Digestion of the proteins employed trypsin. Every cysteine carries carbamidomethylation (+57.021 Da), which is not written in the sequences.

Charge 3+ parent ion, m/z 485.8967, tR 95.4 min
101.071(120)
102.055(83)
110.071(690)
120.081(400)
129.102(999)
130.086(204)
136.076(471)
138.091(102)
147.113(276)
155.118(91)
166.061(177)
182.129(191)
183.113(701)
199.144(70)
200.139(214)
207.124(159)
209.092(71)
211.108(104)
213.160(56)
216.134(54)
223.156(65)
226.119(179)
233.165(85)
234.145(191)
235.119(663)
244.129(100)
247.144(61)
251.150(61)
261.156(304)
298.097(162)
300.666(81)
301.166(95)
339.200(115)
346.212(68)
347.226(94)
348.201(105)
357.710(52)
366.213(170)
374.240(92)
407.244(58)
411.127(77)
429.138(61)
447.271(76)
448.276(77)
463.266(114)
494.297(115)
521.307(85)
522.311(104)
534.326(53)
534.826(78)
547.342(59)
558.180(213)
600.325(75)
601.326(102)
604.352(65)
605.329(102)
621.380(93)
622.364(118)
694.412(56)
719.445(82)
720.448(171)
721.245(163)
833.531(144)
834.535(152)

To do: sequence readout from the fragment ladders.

The uncharged mass of the precursor at m/z 485.8967 (3+) is 1454.668 Da.

The y series goes from the C-terminus, and its starting value is water plus a proton (19.018):
y1 147.113: +128.095 = K
y2 234.145: +87.032 = S
y3 347.226: +113.081 = L/I
y4 494.297: +147.071 = F
From the end of the y ladder to the whole peptide (MH+): 961.38 = a stretch that the mass alone does not identify

Starting from a proton (1.007), the b series reads from the N-terminus:
b2 298.097: +297.090 = a mass that would fit C(+57.02) + H
b3 429.138: +131.041 = M
b4 558.180: +129.042 = E
b5 721.245: +163.065 = Y

Joining the ladders at b 721.245 and y 494.297: 241.14 = a mass that would fit L/I + Q

The steps fix [gap 297.090]MEY[gap 241.14]FLSK, where a mass stands for residues that they leave open. L is written for L/I.

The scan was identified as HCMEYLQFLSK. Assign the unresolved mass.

HC(+57.02) accounts for the 297.090 gap (calc. 297.090).
LQ accounts for the 241.14 gap (calc. 241.143).
Its calculated mass is 1454.669 Da, and the precursor gives 1454.668.

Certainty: 0.99
Fragment matches: 147.113 y1; 234.145 y2; 347.226 y3; 494.297 y4; 298.097 b2; 429.138 b3; 558.180 b4; 721.245 b5; 129.102 y1-H2O; 130.086 y1-NH3; 216.134 y2-H2O; 604.352 y5-H2O; 605.329 y5-NH3; 411.127 b3-H2O; 101.071 imm(Q); 102.055 imm(E); 110.071 imm(H); 120.081 imm(F); 136.076 imm(Y)